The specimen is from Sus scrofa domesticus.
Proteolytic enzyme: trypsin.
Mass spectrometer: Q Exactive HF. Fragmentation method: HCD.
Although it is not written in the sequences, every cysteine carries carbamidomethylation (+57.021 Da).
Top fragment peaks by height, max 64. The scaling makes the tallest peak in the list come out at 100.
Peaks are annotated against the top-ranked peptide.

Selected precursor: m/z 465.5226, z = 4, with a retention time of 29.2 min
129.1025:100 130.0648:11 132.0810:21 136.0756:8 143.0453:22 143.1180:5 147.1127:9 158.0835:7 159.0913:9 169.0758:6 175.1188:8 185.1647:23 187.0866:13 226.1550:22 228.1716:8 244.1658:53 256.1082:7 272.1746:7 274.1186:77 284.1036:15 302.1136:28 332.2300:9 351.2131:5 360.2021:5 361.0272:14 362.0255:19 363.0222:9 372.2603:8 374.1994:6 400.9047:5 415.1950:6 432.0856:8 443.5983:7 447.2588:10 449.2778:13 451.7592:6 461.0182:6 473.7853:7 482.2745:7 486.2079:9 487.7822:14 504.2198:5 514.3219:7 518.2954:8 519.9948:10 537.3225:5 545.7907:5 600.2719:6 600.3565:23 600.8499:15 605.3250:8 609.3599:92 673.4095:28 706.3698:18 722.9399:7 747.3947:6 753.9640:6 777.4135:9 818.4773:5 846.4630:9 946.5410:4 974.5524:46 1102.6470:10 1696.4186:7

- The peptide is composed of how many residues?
  15 residues.

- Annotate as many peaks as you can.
  m/z 147.1127: y1
m/z 244.1658: y2
m/z 372.2603: y3
m/z 609.3599: y10++
m/z 673.4095: y11++
m/z 449.2778: y11+++
m/z 722.9399: y12++
m/z 519.9948: y13+++
m/z 302.1136: b2
m/z 415.1950: b3
m/z 129.1025: y1-H2O
m/z 226.1550: y2-H2O
m/z 1102.6470: y9-H2O
m/z 600.3565: y10-H2O++
m/z 600.8499: y10-NH3++
m/z 284.1036: b2-H2O
m/z 274.1186: a2
m/z 461.0182: p-H2O++++
m/z 228.1716: internal-VK
m/z 482.2745: internal-PIRD
m/z 747.3947: internal-PIRDQH
m/z 159.0913: imm. W

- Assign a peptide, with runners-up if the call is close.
    DWLVKPIRDQHVKPK, probability 99%
Probably co-isolated: QGFGNIATSADGKK (3+, m/z 465.24): y3 332.2300, y4 447.2588, b5 504.2198, y5 518.2954, y6 605.3250, y7 706.3698, y8 777.4135